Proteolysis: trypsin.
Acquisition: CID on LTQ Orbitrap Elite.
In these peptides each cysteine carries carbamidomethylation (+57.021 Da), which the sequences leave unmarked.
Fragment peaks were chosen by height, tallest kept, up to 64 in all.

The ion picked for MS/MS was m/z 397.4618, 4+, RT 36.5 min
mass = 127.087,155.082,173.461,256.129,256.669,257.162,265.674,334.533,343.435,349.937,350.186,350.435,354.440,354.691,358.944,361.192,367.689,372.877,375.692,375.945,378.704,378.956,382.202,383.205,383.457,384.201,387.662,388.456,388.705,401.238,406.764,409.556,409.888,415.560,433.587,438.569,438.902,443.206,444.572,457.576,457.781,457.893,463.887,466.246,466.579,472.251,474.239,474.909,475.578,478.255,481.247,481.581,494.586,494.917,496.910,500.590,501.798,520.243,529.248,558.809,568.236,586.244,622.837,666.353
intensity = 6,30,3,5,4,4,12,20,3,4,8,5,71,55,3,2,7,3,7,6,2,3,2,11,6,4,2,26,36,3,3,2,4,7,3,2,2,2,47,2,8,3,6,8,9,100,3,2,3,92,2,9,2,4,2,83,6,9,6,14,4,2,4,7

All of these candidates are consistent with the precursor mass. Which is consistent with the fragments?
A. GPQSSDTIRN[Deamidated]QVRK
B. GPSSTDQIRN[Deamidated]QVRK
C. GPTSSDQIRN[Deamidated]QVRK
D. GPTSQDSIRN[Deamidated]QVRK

D
b and y ions matched in the spectrum: 6 for A, 6 for B, 11 for C and 15 for D.

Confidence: 0.95
Peak annotations: 127.09: a2, 155.08: b2, 256.13: b3, 257.16: y4-NH3 2+, 265.67: y4 2+, 334.53: y8 3+, 358.94: y12 4+, 372.88: y9 3+, 383.21: y13 4+, 383.46: y13 4+ iso1, 401.24: y6 2+, 415.56: y10 3+, 444.57: y11 3+, 457.78: y7 2+, 472.25: int(DSIR), 478.26: y12 3+, 520.24: b10-H2O 2+, 529.25: b10 2+, 558.81: y9 2+, 568.24: b6-H2O, 586.24: b6, 622.84: y10 2+, 666.35: y11 2+